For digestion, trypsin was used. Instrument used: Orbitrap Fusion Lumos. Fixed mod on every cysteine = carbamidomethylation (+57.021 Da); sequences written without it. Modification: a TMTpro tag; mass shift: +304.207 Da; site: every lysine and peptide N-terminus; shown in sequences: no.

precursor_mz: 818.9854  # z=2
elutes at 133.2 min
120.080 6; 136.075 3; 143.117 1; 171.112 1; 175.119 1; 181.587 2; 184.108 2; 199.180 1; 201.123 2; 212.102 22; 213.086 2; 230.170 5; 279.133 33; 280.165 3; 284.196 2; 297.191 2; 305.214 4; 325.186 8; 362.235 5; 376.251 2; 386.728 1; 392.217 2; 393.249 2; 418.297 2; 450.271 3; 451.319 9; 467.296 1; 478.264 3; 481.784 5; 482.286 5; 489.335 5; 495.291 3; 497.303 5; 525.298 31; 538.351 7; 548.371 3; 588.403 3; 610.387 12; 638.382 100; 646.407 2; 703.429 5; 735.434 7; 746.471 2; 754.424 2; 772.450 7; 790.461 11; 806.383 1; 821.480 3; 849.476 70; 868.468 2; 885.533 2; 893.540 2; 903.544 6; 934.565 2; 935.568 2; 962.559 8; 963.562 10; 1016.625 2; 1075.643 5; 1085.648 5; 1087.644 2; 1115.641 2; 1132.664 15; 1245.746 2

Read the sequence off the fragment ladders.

Precursor m/z = 818.9854, charge = 2+, neutral mass = 1635.956 Da.

b ladder (N-terminus first), start = proton (1.007):
b1 362.235: +361.228 = G with the terminal +304.21
b2 525.298: +163.063 = Y
b3 638.382: +113.084 = L/I
b4 735.434: +97.052 = P
b5 849.476: +114.042 = N
b6 962.559: +113.083 = L/I
b7 1075.643: +113.084 = L/I
b8 1132.664: +57.021 = G
b9 1245.746: +113.082 = L/I
Gap from the last b ion to MH+ - H2O: 373.21 = a gap, not read here

Sequence with mass gaps: GYLPNLLGL(373.21 Da). Any L could be I.

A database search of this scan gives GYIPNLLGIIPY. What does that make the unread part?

Gap 373.21 -> IPY (373.200)
Total: 1635.956 Da calculated, 1635.956 Da from the precursor.

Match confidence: 0.99
Fragment annotation:
mz,ion
638.382,b3
849.476,b5
279.133,y2
525.298,b2
212.102,int(PN)
1132.664,b8
610.387,a3
325.186,int(IPN)
962.559,b6
735.434,b4
497.303,a2
362.235,b1
1075.643,b7
305.214,tag ion
136.075,imm Y
495.291,int(PNLLG)
821.480,a5
392.217,y3
935.568,a6 M+1
1115.641,b8-NH3
934.565,a6
284.196,int(LLG)
1245.746,b9
184.108,int(PN-CO)
143.117,int(LG-CO)
171.112,int(LG)